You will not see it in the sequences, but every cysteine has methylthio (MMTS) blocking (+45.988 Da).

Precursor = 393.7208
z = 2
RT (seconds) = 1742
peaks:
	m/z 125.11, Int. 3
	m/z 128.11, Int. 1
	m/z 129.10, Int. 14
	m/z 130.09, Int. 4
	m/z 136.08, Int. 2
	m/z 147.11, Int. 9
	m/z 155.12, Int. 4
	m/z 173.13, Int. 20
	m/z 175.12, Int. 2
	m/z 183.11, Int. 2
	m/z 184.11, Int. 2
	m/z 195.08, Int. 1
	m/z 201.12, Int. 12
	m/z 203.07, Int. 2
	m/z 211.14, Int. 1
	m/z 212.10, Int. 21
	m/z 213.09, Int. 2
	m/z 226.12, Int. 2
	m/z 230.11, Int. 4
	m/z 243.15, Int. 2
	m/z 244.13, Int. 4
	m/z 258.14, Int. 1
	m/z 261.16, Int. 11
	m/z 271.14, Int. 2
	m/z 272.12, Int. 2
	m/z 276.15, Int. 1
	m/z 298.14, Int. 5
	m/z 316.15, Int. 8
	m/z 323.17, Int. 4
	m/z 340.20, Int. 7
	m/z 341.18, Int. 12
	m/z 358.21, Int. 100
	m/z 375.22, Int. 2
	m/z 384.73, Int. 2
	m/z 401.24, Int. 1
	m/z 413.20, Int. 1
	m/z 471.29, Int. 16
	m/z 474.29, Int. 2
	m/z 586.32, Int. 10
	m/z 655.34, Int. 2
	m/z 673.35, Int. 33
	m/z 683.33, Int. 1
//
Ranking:
* LSDIPNK | almost certain
PTMs: none | Elemental formula: C34H59N9O12 | Mass error: -1.6 ppm | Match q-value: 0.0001 | Taxon: Marchantia polymorpha
Ions assigned:
y3: 358.21
y6: 673.35
internal-PN: 212.10
a2: 173.13
y4: 471.29
y1-18: 129.10
b2: 201.12
y3-17: 341.18
y2: 261.16
y5: 586.32
y1: 147.11
b3: 316.15
y3-18: 340.20
b3-18: 298.14
y2-17: 244.13
y1-17: 130.09
internal-PN-28: 184.11
internal-SD: 203.07
y6-18: 655.34
b2-18: 183.11
y2-18: 243.15
internal-IP: 211.14
internal-SDIP: 413.20

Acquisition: In terms of species, the sample is from Marchantia polymorpha. Digestion: trypsin. Spectra were recorded on Orbitrap Exploris 480 using HCD fragmentation.